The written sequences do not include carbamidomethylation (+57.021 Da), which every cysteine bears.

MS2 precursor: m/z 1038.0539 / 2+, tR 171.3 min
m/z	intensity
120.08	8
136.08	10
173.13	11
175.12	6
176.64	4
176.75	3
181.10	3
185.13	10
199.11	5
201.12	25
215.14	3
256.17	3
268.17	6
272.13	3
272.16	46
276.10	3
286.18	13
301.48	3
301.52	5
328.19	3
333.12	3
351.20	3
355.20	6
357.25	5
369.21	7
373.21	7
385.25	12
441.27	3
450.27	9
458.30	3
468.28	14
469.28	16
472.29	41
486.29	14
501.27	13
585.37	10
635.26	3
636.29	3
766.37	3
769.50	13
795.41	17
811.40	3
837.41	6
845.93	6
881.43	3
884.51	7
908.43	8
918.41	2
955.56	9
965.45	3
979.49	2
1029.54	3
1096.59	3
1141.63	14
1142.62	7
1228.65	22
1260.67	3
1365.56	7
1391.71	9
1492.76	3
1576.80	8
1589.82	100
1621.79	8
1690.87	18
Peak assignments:
m/z 175.12: y1 +R
m/z 472.29: y4 +PSL
m/z 585.37: y5 +L
m/z 769.50: y7 +AL
m/z 884.51: y8 +D
m/z 955.56: y9 +A
m/z 1141.63: y11 +GE
m/z 1228.65: y12 +S
m/z 1391.71: y13 +Y
m/z 1492.76: y14 +T
m/z 1589.82: y15 +P
m/z 795.41: y15²⁺
m/z 1690.87: y16 +T
m/z 845.93: y16²⁺
m/z 201.12: b2 +TV
m/z 272.16: b3 +A
m/z 385.25: b4 +L
m/z 486.29: b5 +T
m/z 837.41: y16-NH3²⁺
m/z 468.28: b5-H2O
m/z 173.13: a2
m/z 357.25: a4
m/z 458.30: a5
m/z 1029.54: parent-NH3²⁺
m/z 181.10: int TP-H2O
m/z 185.13: int AL
m/z 199.11: int TP
m/z 215.14: int LT
m/z 268.17: int ALT-H2O
m/z 286.18: int ALT
m/z 136.08: immonium Y
ID: TVALTPTYSGEADALLPSLR (99%)
Chemical formula: C92H151N23O31
Theoretical neutral mass: 2074.0946 Da
From protein: Alsin Rho guanine nucleotide exchange factor ALS2 (ALS2, A0A8V1A5Z0)
Protein's organism: Gallus gallus
Stretches of unproven order: T1-V2, G10-E11, A14-L15, P17-L19

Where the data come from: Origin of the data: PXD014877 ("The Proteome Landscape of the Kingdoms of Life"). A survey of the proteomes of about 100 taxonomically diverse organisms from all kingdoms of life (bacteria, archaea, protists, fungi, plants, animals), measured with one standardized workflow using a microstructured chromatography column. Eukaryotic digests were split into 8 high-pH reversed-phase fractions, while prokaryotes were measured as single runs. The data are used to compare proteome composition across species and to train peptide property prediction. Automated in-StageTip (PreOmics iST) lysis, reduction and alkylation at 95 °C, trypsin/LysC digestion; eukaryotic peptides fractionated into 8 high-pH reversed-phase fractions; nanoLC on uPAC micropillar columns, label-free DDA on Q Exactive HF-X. Experimental condition: organism: Gallus gallus; fraction: high-pH fraction 7. enzyme=trypsin. Frag. method: HCD.